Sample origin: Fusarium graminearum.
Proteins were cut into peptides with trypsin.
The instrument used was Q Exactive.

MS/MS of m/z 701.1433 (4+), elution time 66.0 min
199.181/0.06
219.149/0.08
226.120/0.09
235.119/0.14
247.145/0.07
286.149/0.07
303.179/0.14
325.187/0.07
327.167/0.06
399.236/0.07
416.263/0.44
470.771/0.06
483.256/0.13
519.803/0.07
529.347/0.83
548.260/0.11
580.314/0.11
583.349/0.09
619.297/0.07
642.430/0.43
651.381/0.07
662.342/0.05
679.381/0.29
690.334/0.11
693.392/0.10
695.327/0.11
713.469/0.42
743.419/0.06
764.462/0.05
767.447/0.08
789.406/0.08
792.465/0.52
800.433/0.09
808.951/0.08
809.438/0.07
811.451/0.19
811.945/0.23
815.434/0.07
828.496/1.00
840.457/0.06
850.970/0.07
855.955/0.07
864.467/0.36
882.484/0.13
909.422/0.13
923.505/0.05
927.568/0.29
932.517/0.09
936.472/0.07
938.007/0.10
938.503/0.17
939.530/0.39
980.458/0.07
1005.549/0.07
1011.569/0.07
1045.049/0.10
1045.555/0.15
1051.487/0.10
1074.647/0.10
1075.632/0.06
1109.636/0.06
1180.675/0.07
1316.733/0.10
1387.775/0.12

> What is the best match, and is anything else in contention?
VPQTGPVLFVAAPHANQFVDAIILQR, probability 95%

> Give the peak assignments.
FV-28 internal	219.149
PQ internal	226.120
PH internal	235.119
FV internal	247.145
y2-17	286.149
y2	303.179
b3	325.187
PQT internal	327.167
y3-17	399.236
y3	416.263
b5	483.256
y4	529.347
PHANQ internal	548.260
b6	580.314
y5	642.430
a7	651.381
b7	679.381
PHANQF internal	695.327
y6	713.469
b15^2	743.419
b8	792.465
b16^2	800.433
y14^2	811.451
y7	828.496
b17-17^2	855.955
b17^2	864.467
y16^2	882.484
y17-17^2	923.505
y8	927.568
b18^2	938.007
b18^2 isotope	938.503
b9	939.530
y18^2	1005.549
b20^2	1045.049
b20^2 isotope	1045.555
y9	1074.647
b11	1109.636
b12	1180.675
y11	1316.733
y12	1387.775

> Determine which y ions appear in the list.
y2, y3, y4, y5, y6, y7, y8, y9, y11, y12, y14, y16 and y18.

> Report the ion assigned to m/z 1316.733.
The signal at m/z 1316.733 corresponds to y11, namely the last 11 residues (NQFVDAIILQR), charge 1+.

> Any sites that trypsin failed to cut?
It has none.

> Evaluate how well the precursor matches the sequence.
Calculation gives m/z 701.1420, hence an error of +1.9 ppm.